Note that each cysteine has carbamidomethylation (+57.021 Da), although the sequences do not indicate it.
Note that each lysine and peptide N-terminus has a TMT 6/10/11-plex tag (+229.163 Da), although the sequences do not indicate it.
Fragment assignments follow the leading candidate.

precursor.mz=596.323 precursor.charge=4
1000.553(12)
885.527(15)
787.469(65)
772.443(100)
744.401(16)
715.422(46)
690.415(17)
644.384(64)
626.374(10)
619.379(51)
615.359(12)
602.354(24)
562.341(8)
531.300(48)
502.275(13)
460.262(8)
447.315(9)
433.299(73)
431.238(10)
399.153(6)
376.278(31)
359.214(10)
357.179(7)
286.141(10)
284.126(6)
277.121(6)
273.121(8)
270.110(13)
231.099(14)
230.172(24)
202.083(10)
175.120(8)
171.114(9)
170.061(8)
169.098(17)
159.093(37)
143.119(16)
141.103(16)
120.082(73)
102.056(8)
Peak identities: 102.056 imm. E; 120.082 imm. F; 141.103 internal PA-CO; 143.119 internal GI-CO; 159.093 imm. W; 169.098 internal PA; 171.114 internal GI; 230.172 cleaved tag; 231.099 internal TE; 277.121 internal EF; 286.141 internal GID; 357.179 internal AGID; 359.214 b(1); 376.278 y(1); 433.299 y(2); 460.262 b(2); 531.300 b(3); 602.354 y(3)-NH3; 619.379 y(3); 626.374 b(4)-H2O; 644.384 b(4); 690.415 y(4); 715.422 b(5); 772.443 b(6); 787.469 y(5); 885.527 b(7); 1000.553 b(8)
Leading candidate: ETALAGIDATEFFPAWGK
Assignment confidence: 0.99
Mods: only the fixed ones
Chemical formula: C106[13C]8H170N22[15N]2O31
Calculated mass: 2381.2673 Da
Precursor neutral mass: 2381.263 Da

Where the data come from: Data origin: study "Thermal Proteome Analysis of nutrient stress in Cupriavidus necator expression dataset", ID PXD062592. Sample from Cupriavidus necator H16. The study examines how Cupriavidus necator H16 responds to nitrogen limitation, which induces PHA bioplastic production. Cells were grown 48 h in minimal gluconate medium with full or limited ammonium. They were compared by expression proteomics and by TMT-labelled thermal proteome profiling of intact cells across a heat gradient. Recorded for this sample: strain: H16; material: cells. Protease used: trypsin. The instrument in this experiment was Q Exactive. These are deconvoluted peaks, so an ion of higher charge, the precursor included, can appear at its 1+ m/z.